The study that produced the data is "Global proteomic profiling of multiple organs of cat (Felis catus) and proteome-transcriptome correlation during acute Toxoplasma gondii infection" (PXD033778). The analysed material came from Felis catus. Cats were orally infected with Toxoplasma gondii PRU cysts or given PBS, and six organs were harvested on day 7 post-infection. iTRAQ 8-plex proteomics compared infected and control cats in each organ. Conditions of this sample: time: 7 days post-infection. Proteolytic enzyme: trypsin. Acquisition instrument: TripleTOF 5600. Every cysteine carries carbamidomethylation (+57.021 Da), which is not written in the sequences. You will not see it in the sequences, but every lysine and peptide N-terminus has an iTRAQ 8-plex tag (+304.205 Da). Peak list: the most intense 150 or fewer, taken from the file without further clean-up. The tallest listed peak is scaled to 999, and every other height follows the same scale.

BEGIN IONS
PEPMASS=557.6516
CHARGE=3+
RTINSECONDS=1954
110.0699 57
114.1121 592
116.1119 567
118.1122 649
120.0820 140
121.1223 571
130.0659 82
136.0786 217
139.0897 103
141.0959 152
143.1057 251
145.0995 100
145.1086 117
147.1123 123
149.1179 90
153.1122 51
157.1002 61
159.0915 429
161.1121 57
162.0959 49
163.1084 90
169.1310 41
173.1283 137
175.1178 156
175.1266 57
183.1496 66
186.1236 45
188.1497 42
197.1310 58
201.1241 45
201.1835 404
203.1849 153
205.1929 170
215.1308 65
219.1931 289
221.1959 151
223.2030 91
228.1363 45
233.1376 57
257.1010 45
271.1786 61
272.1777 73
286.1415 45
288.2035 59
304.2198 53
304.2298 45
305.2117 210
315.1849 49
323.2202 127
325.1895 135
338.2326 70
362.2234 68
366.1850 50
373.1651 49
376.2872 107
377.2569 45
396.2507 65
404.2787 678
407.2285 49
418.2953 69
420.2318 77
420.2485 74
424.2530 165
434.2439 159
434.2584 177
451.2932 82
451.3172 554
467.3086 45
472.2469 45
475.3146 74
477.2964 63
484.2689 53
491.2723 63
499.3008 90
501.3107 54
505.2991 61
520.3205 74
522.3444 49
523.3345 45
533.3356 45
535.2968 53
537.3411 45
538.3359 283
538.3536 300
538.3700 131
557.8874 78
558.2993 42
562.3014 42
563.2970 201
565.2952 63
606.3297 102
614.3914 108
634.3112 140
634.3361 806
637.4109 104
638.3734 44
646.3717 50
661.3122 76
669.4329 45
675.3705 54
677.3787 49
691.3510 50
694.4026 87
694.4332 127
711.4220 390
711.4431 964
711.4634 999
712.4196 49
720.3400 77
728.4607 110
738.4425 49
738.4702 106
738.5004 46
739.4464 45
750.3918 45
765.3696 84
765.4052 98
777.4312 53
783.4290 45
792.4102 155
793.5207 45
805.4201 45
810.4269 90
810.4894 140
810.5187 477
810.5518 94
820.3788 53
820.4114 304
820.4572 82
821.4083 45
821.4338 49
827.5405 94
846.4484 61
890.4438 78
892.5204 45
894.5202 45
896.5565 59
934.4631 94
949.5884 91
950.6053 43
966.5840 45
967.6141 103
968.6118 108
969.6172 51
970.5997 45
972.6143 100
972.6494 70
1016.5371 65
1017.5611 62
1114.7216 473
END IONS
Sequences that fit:
#1 EEAWITVSK (very strong, 99%)
Modified residues: only the fixed ones | Mass error: -10.2 ppm | Share of listed intensity explained: 29% | Bonds covered: 8 of 8 | Protein match: Cytochrome P450 family 20 subfamily A member 1 (CYP20A1, A0ABI7ZVH4) | Location: 458-466 | Measured neutral mass: 1669.933 Da | Order not shown by the fragments: none
Peak labels: 114.1121 = tag reporter, 116.1119 = tag reporter, 118.1122 = tag reporter, 121.1223 = tag reporter, 159.0915 = imm(W), 305.2117 = tag ion, 434.2584 = b1, 451.3172 = y1, 535.2968 = a2, 538.3536 = y2, 563.2970 = b2, 606.3297 = a3, 634.3361 = b3, 637.4109 = y3, 738.4702 = y4, 820.4114 = b4, 821.4083 = b4 iso1, 1016.5371 = b6-H2O